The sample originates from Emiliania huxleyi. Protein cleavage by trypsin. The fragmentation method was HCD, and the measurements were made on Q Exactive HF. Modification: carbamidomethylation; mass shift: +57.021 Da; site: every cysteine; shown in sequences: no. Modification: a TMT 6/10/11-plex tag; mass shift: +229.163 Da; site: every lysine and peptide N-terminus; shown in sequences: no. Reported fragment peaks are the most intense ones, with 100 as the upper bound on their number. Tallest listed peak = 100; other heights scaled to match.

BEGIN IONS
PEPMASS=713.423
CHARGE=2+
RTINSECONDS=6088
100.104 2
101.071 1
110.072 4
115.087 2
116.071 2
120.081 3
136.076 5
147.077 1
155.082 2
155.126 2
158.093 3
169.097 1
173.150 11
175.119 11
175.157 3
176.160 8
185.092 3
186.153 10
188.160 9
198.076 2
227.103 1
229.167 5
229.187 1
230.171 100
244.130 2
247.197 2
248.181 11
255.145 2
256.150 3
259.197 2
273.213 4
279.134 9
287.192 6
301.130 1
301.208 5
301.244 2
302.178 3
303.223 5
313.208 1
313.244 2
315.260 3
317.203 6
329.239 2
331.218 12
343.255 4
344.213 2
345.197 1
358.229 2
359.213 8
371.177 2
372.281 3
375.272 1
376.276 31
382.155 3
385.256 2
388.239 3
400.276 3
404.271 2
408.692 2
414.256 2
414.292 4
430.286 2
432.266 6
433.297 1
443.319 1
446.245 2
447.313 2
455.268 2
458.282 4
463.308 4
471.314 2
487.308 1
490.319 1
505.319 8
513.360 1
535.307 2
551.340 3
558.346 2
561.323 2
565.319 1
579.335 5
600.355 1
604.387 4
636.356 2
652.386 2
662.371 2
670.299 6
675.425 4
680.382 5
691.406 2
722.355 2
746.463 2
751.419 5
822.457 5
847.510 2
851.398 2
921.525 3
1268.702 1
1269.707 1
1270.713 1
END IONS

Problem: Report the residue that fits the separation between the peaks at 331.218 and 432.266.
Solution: Observed difference: 101.048. Matching residue: threonine (T). Residue mass: 101.048.

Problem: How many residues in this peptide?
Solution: Residues: 9.

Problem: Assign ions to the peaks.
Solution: [(376.276, "y1"), (505.319, "y2"), (604.387, "y3"), (675.425, "y4"), (746.463, "y5"), (847.510, "y6"), (331.218, "b1"), (432.266, "b2"), (579.335, "b3"), (680.382, "b4"), (751.419, "b5"), (822.457, "b6"), (921.525, "b7"), (487.308, "y2-H2O"), (414.256, "b2-H2O"), (561.323, "b3-H2O"), (662.371, "b4-H2O"), (303.223, "a1"), (404.271, "a2"), (551.340, "a3"), (652.386, "a4"), (244.130, "internal TAA"), (120.081, "F immonium"), (230.171, "tag ion")]

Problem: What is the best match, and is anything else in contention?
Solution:
* TTFTAAVEK, very high

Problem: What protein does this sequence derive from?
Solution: asparagine synthase (glutamine-hydrolyzing) (EMIHUDRAFT_66467, R1E035), residues 224 to 232; the same sequence is also encoded elsewhere (other genes: 1).

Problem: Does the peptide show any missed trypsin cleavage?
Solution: It has none.